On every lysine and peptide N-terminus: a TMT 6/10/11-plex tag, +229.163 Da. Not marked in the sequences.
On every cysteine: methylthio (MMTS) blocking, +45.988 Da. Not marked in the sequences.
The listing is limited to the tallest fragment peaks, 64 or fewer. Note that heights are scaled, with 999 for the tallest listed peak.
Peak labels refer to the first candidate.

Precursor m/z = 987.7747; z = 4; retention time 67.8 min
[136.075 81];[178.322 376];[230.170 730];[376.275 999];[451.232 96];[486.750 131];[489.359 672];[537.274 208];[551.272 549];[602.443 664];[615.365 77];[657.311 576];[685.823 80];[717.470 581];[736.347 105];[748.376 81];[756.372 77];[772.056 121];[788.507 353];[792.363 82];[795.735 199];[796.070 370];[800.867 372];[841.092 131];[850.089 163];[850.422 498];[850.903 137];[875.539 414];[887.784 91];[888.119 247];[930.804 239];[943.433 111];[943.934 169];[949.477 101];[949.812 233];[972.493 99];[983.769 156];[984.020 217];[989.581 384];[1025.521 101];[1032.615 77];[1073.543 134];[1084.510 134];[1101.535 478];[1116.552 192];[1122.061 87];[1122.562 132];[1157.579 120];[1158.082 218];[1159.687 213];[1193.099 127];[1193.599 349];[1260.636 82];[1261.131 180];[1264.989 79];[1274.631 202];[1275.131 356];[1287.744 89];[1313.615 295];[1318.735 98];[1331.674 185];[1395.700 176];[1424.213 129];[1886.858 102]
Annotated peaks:
* 376.275 = y1
* 489.359 = y2
* 602.443 = y3
* 717.470 = y4
* 788.507 = y5
* 875.539 = y6
* 989.581 = y7
* 1159.687 = y9
* 1287.744 = y10
* 451.232 = b5^2+
* 972.493 = b6
* 486.750 = b6^2+
* 1101.535 = b7
* 551.272 = b7^2+
* 1313.615 = b9
* 657.311 = b9^2+
* 685.823 = b10^2+
* 736.347 = b11^2+
* 800.867 = b12^2+
* 943.433 = b15^2+
* 1122.061 = b16^2+
* 748.376 = b16^3+
* 1157.579 = b17^2+
* 772.056 = b17^3+
* 1193.099 = b18^2+
* 795.735 = b18^3+
* 1274.631 = b19^2+
* 850.089 = b19^3+
* 887.784 = b20^3+
* 949.477 = b22^3+
* 756.372 = b4-17
* 1084.510 = b7-17
* 1073.543 = a7
* 615.365 = int ADKA
* 136.075 = immonium Y
* 230.170 = intact tag
* 796.070 = b18^3+ iso1
* 888.119 = b20^3+ iso1
* 943.934 = b15^2+ iso1
* 949.812 = b22^3+ iso1
* 1122.562 = b16^2+ iso1
* 1158.082 = b17^2+ iso1
* 1193.599 = b18^2+ iso1
* 1275.131 = b19^2+ iso1
Best match: Q[Deamidated]REEQAEPDGTEVADKAAYLQGLNSADLLK
Assignment confidence: 0.90
Alternatives: QREEQ[Deamidated]AEPDGTEVADKAAYLQGLNSADLLK 0.05
Modifications: deamidation on Q1
Formula: C162[13C]12H282N41[15N]3O59
Explained intensity: 77%
Source protein: Myosin-2 (Myh2, G3UW82)
Location: 371-400
Measured neutral mass: 3947.070 Da
Order taken from the database: Q1-Q5, P8-D9, V13-D15

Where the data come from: The origin of the sample is Mus musculus. Sample conditions: strain: C57BL/6J; material: quadriceps muscle; extract: TiO2 phosphopeptide enrichment (acetyl-lysine flow-through); sex: female; mixed groups: young, aged, aged + Corylin, pooled reference. Protein cleavage by trypsin. Recorded on Orbitrap Fusion Lumos.